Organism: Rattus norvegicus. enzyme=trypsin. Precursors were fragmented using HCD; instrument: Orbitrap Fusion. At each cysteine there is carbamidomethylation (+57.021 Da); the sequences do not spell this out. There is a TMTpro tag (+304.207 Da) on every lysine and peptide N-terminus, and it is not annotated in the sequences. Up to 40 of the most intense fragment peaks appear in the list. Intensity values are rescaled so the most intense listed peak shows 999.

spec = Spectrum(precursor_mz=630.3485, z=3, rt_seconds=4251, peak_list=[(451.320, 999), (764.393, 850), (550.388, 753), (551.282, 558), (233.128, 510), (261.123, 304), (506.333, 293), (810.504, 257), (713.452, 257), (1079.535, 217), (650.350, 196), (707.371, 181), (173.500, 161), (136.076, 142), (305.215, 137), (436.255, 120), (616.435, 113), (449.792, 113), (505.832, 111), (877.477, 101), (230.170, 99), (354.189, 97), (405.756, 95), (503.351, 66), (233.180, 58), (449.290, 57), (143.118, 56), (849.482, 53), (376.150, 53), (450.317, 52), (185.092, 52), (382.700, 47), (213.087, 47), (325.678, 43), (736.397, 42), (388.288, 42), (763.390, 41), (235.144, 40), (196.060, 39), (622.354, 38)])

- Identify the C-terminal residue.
  Lysine, written K.

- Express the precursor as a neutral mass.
  Neutral mass: 1888.024 Da; formula: (m/z − 1.00728) × 3.

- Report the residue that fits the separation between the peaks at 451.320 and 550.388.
  The residue matching the gap of 99.068 is valine (V), residue mass 99.068.

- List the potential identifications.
  MDVGGLSDPYVK
Confidence in the match: confident
Also possible: none close

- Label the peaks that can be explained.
  451.320 y1; 550.388 y2; 713.452 y3; 810.504 y4; 405.756 y4 2+; 436.255 b1; 551.282 b2; 650.350 b3; 707.371 b4; 764.393 b5; 877.477 b6; 1079.535 b8; 622.354 a3; 736.397 a5; 849.482 a6; 185.092 int. DP-CO; 213.087 int. DP; 233.128 int. PY-CO; 261.123 int. PY; 376.150 int. DPY; 136.076 immonium Y; 305.215 tag ion

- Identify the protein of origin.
  Synaptotagmin-5 (Syt5, P47861), residues 269 to 280; number of other genes with the same peptide: 2.

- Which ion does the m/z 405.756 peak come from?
  Peak m/z 405.756 -> y4 2+: the last 4 residues (PYVK), charge 2+.